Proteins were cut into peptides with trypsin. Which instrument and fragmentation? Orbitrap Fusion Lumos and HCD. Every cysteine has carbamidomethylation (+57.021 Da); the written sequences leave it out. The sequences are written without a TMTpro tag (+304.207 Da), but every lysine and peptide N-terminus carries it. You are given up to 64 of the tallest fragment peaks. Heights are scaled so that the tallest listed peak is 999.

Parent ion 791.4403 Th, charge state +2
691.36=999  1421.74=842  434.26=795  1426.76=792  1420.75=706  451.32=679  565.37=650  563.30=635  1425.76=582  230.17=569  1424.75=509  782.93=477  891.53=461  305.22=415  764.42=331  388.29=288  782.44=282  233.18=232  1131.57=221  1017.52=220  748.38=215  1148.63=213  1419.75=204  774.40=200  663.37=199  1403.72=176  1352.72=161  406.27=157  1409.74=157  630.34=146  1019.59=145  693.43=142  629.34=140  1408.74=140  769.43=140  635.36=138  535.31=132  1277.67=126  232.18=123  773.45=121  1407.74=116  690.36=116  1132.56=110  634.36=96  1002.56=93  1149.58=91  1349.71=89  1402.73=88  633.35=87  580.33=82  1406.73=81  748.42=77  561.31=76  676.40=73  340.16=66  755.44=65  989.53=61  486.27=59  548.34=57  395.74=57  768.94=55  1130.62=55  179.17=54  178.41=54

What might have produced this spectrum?
EEQTPQNK
Confidence in the match: very strong
Runners-up: none

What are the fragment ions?
cleaved tag (305.22) | PQN internal (340.16) | y4(2+) (395.74) | a1 (406.27) | b1 (434.26) | y1 (451.32) | a2 (535.31) | y2-17 (548.34) | b2 (563.30) | y2 (565.37) | a3 (663.37) | y3-17 (676.40) | b3 (691.36) | y3 (693.43) | y4-17 (773.45) | b4-18 (774.40) | parent-18(2+) (782.44) | parent-17(2+) (782.93) | y5 (891.53) | a6 (989.53) | y6-17 (1002.56) | b6 (1017.52) | y6 (1019.59) | y7-18 (1130.62) | b7 (1131.57) | y7 (1148.63)

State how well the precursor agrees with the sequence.
Error +0.3 ppm vs. calculated m/z 791.4400.

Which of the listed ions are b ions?
b1, b2, b3, b6 and b7.

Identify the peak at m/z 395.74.
The signal at m/z 395.74 corresponds to y4(2+), namely the last 4 residues (PQNK), charge 2+.

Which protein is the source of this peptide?
L-lactate dehydrogenase A chain (LDHA, P00338), residues 15 to 22.